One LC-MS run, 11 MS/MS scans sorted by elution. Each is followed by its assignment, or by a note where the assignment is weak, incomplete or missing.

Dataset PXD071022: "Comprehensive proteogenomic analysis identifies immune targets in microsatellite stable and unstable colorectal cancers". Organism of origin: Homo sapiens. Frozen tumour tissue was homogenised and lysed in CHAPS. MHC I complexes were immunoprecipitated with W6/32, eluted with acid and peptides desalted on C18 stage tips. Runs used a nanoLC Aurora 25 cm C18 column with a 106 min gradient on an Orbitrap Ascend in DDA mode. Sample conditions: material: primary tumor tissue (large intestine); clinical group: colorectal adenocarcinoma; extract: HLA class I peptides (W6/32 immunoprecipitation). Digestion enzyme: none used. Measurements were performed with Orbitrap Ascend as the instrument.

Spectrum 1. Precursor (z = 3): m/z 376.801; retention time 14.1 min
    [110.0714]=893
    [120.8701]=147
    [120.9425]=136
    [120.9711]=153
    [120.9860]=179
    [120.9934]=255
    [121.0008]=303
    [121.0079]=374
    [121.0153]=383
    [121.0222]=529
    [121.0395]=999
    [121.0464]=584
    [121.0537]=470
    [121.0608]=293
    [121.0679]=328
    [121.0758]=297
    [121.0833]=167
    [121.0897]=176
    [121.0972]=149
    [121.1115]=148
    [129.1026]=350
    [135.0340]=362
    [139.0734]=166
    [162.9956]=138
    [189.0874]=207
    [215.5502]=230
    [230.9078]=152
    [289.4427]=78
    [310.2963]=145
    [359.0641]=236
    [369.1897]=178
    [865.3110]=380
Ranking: no peptide assigned

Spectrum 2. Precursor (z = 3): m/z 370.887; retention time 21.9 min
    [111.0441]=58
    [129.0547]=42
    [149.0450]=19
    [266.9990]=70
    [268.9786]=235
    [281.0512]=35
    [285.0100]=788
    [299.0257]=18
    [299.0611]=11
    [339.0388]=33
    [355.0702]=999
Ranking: none found

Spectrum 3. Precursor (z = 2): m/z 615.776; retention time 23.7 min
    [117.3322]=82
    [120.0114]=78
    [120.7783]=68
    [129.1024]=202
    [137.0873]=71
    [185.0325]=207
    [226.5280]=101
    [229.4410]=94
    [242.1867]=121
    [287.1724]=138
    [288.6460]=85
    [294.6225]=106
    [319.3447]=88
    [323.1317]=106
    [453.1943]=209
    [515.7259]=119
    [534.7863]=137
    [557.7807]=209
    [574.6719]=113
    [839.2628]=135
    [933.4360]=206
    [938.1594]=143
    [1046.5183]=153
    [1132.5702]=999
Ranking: none found

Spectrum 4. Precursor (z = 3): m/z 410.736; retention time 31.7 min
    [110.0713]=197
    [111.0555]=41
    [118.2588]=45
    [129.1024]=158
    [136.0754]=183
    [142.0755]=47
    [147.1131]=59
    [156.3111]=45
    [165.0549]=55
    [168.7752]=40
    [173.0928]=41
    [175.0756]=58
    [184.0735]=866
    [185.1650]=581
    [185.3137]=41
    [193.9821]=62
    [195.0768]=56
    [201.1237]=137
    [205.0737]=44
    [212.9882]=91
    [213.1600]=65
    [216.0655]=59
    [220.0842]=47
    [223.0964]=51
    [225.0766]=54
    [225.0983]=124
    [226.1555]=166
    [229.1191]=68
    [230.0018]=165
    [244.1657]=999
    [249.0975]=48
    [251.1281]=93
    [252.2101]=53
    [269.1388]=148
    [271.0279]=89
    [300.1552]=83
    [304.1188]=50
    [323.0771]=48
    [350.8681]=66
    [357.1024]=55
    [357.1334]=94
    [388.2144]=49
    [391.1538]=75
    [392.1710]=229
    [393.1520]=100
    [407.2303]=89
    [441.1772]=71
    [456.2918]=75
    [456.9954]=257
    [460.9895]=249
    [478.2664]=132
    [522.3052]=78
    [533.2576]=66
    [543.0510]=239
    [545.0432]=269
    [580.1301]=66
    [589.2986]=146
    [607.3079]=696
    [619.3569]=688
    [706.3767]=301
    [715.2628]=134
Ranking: unknown

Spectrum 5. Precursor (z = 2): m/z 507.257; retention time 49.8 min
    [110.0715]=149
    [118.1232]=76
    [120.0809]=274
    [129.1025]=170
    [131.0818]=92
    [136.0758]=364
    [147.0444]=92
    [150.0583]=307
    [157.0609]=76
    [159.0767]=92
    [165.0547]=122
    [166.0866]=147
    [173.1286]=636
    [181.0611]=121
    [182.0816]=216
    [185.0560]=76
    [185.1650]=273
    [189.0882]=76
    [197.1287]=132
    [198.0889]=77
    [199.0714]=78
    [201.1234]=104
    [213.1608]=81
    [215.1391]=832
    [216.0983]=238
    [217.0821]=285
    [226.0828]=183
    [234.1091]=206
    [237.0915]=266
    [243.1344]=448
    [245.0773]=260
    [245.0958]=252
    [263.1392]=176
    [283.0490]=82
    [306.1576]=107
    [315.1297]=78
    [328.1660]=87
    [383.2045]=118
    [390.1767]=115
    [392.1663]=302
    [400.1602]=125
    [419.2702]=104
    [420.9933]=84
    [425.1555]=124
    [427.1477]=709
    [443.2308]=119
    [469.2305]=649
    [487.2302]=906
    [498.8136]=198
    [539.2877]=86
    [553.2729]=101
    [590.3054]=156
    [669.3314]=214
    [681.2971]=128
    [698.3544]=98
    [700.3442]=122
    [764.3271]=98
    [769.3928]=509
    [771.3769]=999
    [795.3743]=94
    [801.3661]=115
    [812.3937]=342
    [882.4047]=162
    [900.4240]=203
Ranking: {"LEANVPHAY": 0.70, "IEAFSQRY": 0.25}
More than one sequence is compatible with the scan.
What each peak is for the leading candidate:
    [110.0715]=149 [imm. H]
    [118.1232]=76 [unknown]
    [120.0809]=274 [unknown]
    [129.1025]=170 [unknown]
    [131.0818]=92 [unknown]
    [136.0758]=364 [imm. Y]
    [147.0444]=92 [unknown]
    [150.0583]=307 [unknown]
    [157.0609]=76 [unknown]
    [159.0767]=92 [unknown]
    [165.0547]=122 [unknown]
    [166.0866]=147 [unknown]
    [173.1286]=636 [unknown]
    [181.0611]=121 [unknown]
    [182.0816]=216 [y1]
    [185.0560]=76 [unknown]
    [185.1650]=273 [unknown]
    [189.0882]=76 [unknown]
    [197.1287]=132 [unknown]
    [198.0889]=77 [unknown]
    [199.0714]=78 [unknown]
    [201.1234]=104 [unknown]
    [213.1608]=81 [unknown]
    [215.1391]=832 [a2]
    [216.0983]=238 [unknown]
    [217.0821]=285 [unknown]
    [226.0828]=183 [unknown]
    [234.1091]=206 [unknown]
    [237.0915]=266 [unknown]
    [243.1344]=448 [b2]
    [245.0773]=260 [unknown]
    [245.0958]=252 [unknown]
    [263.1392]=176 [unknown]
    [283.0490]=82 [unknown]
    [306.1576]=107 [PHA internal]
    [315.1297]=78 [EAN internal]
    [328.1660]=87 [unknown]
    [383.2045]=118 [unknown]
    [390.1767]=115 [y3]
    [392.1663]=302 [unknown]
    [400.1602]=125 [unknown]
    [419.2702]=104 [unknown]
    [420.9933]=84 [unknown]
    [425.1555]=124 [unknown]
    [427.1477]=709 [unknown]
    [443.2308]=119 [unknown]
    [469.2305]=649 [unknown]
    [487.2302]=906 [y4]
    [498.8136]=198 [unknown]
    [539.2877]=86 [unknown]
    [553.2729]=101 [unknown]
    [590.3054]=156 [unknown]
    [669.3314]=214 [unknown]
    [681.2971]=128 [unknown]
    [698.3544]=98 [unknown]
    [700.3442]=122 [y6]
    [764.3271]=98 [unknown]
    [769.3928]=509 [unknown]
    [771.3769]=999 [y7]
    [795.3743]=94 [unknown]
    [801.3661]=115 [unknown]
    [812.3937]=342 [unknown]
    [882.4047]=162 [y8-H2O]
    [900.4240]=203 [y8]

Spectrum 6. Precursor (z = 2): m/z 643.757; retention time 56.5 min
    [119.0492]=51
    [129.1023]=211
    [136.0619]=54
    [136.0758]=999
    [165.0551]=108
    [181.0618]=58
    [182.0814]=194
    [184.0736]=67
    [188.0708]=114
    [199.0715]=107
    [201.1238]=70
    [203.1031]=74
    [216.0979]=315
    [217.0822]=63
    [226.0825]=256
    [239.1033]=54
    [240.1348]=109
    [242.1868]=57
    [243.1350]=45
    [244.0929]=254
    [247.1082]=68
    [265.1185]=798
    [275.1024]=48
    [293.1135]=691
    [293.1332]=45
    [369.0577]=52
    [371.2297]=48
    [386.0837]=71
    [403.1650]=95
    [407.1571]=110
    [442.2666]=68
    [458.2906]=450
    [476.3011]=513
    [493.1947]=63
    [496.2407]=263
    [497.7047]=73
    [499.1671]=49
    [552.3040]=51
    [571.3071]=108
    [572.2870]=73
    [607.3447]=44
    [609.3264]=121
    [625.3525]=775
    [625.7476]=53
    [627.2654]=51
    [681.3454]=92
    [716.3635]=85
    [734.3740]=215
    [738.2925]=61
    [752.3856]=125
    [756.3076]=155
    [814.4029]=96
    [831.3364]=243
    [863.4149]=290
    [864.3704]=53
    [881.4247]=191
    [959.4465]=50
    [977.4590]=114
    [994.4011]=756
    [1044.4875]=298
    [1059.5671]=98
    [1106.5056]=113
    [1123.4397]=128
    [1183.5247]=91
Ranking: not identified
Seems to contain ions of: NEYEAEKIEY, 2+, precursor 644.29. Ions: 182.0814 is y1, 244.0929 is b2, 407.1571 is b3, 552.3040 is y4, 681.3454 is y5, 752.3856 is y6, 864.3704 is b7, 881.4247 is y7, 977.4590 is b8, 1044.4875 is y8, 1106.5056 is b9

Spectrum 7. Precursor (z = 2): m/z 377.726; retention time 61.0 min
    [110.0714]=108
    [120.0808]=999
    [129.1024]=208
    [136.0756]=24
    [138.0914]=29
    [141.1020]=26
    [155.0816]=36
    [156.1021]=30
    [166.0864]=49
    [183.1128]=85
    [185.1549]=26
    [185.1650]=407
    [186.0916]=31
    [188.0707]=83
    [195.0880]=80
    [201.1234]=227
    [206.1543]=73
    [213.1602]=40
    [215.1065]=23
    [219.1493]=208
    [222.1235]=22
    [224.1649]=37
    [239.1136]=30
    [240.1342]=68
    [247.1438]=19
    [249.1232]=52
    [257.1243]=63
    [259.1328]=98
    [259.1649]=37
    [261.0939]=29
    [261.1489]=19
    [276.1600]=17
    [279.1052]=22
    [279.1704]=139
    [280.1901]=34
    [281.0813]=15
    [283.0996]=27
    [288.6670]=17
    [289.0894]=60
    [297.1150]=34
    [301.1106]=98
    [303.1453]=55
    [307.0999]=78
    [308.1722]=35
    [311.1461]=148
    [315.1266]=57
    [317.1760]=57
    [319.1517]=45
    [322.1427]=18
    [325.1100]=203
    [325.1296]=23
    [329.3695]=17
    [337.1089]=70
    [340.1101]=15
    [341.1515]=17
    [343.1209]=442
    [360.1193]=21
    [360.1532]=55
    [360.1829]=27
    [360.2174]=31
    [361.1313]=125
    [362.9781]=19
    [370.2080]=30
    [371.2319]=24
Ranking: not identified

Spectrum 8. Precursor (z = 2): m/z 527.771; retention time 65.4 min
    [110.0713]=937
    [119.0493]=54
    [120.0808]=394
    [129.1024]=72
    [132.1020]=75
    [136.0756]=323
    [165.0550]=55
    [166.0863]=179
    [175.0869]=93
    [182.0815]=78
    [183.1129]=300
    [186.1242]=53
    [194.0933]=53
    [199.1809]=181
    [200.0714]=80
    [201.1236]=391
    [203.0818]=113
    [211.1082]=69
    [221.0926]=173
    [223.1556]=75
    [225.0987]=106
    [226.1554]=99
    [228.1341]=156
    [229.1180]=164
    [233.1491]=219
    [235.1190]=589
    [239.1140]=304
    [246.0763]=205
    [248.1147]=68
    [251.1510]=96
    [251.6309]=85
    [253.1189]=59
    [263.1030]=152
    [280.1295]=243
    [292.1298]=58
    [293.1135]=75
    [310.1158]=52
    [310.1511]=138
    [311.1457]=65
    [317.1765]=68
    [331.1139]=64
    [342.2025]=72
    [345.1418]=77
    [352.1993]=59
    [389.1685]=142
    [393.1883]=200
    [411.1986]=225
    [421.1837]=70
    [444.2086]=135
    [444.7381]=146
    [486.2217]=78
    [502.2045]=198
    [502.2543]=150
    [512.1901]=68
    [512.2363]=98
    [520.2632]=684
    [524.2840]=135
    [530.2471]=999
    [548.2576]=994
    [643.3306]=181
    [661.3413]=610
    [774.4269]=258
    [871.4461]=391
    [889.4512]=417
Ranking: none found
Seems to contain ions of: HTATHILNF, 2+, precursor 527.28. Ions: 166.0863 is y1, 239.1140 is b2, 280.1295 is y2, 310.1511 is b3, 411.1986 is b4, 548.2576 is b5, 661.3413 is b6, 774.4269 is b7

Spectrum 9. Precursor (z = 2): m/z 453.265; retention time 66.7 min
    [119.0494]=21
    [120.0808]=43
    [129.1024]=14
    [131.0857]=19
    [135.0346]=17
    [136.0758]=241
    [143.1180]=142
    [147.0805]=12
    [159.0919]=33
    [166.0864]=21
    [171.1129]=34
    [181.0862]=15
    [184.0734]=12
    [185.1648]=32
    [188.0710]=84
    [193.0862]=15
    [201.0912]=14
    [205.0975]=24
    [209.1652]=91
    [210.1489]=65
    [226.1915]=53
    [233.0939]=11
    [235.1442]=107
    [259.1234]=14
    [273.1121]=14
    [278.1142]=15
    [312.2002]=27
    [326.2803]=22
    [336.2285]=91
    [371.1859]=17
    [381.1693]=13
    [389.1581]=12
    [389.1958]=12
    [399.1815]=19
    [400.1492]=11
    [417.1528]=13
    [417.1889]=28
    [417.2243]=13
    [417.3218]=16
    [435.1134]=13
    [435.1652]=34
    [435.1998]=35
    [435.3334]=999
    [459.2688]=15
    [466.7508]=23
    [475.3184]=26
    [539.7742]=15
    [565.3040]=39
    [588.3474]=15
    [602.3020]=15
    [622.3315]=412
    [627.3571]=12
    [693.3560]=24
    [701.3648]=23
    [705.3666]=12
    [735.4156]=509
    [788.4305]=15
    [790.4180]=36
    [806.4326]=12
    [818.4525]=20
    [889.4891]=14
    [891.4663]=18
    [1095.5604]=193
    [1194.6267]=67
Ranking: {"AVIGGRVSF": 0.55}
What each peak is:
    [119.0494]=21 [unknown]
    [120.0808]=43 [imm. F]
    [129.1024]=14 [unknown]
    [131.0857]=19 [unknown]
    [135.0346]=17 [unknown]
    [136.0758]=241 [unknown]
    [143.1180]=142 [a2]
    [147.0805]=12 [unknown]
    [159.0919]=33 [unknown]
    [166.0864]=21 [y1]
    [171.1129]=34 [b2]
    [181.0862]=15 [unknown]
    [184.0734]=12 [unknown]
    [185.1648]=32 [unknown]
    [188.0710]=84 [unknown]
    [193.0862]=15 [unknown]
    [201.0912]=14 [unknown]
    [205.0975]=24 [unknown]
    [209.1652]=91 [unknown]
    [210.1489]=65 [unknown]
    [226.1915]=53 [unknown]
    [233.0939]=11 [unknown]
    [235.1442]=107 [unknown]
    [259.1234]=14 [unknown]
    [273.1121]=14 [unknown]
    [278.1142]=15 [unknown]
    [312.2002]=27 [unknown]
    [326.2803]=22 [unknown]
    [336.2285]=91 [unknown]
    [371.1859]=17 [unknown]
    [381.1693]=13 [unknown]
    [389.1581]=12 [unknown]
    [389.1958]=12 [unknown]
    [399.1815]=19 [unknown]
    [400.1492]=11 [unknown]
    [417.1528]=13 [unknown]
    [417.1889]=28 [unknown]
    [417.2243]=13 [unknown]
    [417.3218]=16 [unknown]
    [435.1134]=13 [unknown]
    [435.1652]=34 [unknown]
    [435.1998]=35 [unknown]
    [435.3334]=999 [unknown]
    [459.2688]=15 [unknown]
    [466.7508]=23 [unknown]
    [475.3184]=26 [unknown]
    [539.7742]=15 [unknown]
    [565.3040]=39 [y5]
    [588.3474]=15 [unknown]
    [602.3020]=15 [unknown]
    [622.3315]=412 [y6]
    [627.3571]=12 [unknown]
    [693.3560]=24 [unknown]
    [701.3648]=23 [unknown]
    [705.3666]=12 [unknown]
    [735.4156]=509 [y7]
    [788.4305]=15 [unknown]
    [790.4180]=36 [unknown]
    [806.4326]=12 [unknown]
    [818.4525]=20 [unknown]
    [889.4891]=14 [unknown]
    [891.4663]=18 [unknown]
    [1095.5604]=193 [unknown]
    [1194.6267]=67 [unknown]

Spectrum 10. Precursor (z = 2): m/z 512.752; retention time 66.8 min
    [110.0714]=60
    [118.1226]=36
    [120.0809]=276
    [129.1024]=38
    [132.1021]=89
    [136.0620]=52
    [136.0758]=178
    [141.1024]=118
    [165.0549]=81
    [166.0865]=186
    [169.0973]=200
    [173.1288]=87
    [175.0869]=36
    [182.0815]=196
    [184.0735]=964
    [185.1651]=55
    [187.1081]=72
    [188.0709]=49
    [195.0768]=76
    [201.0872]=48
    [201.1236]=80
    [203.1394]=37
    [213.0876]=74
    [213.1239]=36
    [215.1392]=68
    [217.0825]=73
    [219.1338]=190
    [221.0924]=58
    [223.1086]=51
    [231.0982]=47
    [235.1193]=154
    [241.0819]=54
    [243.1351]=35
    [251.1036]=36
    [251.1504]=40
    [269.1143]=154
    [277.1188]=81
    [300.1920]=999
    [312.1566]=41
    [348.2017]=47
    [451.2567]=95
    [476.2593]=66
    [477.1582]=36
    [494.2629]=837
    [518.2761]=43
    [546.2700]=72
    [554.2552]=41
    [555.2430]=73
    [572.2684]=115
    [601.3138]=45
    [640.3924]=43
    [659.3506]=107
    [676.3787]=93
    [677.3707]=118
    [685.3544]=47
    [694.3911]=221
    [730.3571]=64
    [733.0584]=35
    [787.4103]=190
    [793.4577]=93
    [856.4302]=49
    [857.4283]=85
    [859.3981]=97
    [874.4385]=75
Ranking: {"QESNLIASY": 0.70, "NTEGVALASY": 0.10}
More than one sequence is compatible with the scan.
What each peak is for the leading candidate:
    [110.0714]=60 [unknown]
    [118.1226]=36 [unknown]
    [120.0809]=276 [unknown]
    [129.1024]=38 [unknown]
    [132.1021]=89 [unknown]
    [136.0620]=52 [unknown]
    [136.0758]=178 [imm. Y]
    [141.1024]=118 [unknown]
    [165.0549]=81 [unknown]
    [166.0865]=186 [unknown]
    [169.0973]=200 [unknown]
    [173.1288]=87 [unknown]
    [175.0869]=36 [unknown]
    [182.0815]=196 [y1]
    [184.0735]=964 [unknown]
    [185.1651]=55 [unknown]
    [187.1081]=72 [unknown]
    [188.0709]=49 [unknown]
    [195.0768]=76 [unknown]
    [201.0872]=48 [unknown]
    [201.1236]=80 [unknown]
    [203.1394]=37 [unknown]
    [213.0876]=74 [unknown]
    [213.1239]=36 [unknown]
    [215.1392]=68 [unknown]
    [217.0825]=73 [unknown]
    [219.1338]=190 [unknown]
    [221.0924]=58 [unknown]
    [223.1086]=51 [unknown]
    [231.0982]=47 [unknown]
    [235.1193]=154 [unknown]
    [241.0819]=54 [b2-NH3]
    [243.1351]=35 [unknown]
    [251.1036]=36 [y2-H2O]
    [251.1504]=40 [unknown]
    [269.1143]=154 [y2]
    [277.1188]=81 [unknown]
    [300.1920]=999 [unknown]
    [312.1566]=41 [unknown]
    [348.2017]=47 [unknown]
    [451.2567]=95 [unknown]
    [476.2593]=66 [unknown]
    [477.1582]=36 [unknown]
    [494.2629]=837 [unknown]
    [518.2761]=43 [unknown]
    [546.2700]=72 [unknown]
    [554.2552]=41 [b5-H2O]
    [555.2430]=73 [b5-NH3]
    [572.2684]=115 [b5]
    [601.3138]=45 [unknown]
    [640.3924]=43 [unknown]
    [659.3506]=107 [unknown]
    [676.3787]=93 [unknown]
    [677.3707]=118 [unknown]
    [685.3544]=47 [b6]
    [694.3911]=221 [unknown]
    [730.3571]=64 [unknown]
    [733.0584]=35 [unknown]
    [787.4103]=190 [unknown]
    [793.4577]=93 [unknown]
    [856.4302]=49 [unknown]
    [857.4283]=85 [unknown]
    [859.3981]=97 [unknown]
    [874.4385]=75 [unknown]

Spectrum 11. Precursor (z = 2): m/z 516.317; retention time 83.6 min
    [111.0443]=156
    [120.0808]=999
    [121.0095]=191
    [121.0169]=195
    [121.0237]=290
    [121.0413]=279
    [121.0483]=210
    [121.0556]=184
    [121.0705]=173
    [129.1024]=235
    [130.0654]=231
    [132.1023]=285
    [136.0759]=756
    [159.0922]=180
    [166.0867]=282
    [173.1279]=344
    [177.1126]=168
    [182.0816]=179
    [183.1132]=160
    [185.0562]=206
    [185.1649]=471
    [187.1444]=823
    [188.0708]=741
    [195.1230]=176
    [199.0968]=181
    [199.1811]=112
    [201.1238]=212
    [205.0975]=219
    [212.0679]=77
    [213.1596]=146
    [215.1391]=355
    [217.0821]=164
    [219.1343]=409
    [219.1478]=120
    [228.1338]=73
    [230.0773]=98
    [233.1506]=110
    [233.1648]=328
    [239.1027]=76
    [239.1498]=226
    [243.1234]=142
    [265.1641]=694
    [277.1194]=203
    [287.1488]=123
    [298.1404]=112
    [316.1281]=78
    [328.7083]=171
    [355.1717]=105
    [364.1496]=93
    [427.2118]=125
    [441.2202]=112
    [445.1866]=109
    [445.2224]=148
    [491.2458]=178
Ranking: unassigned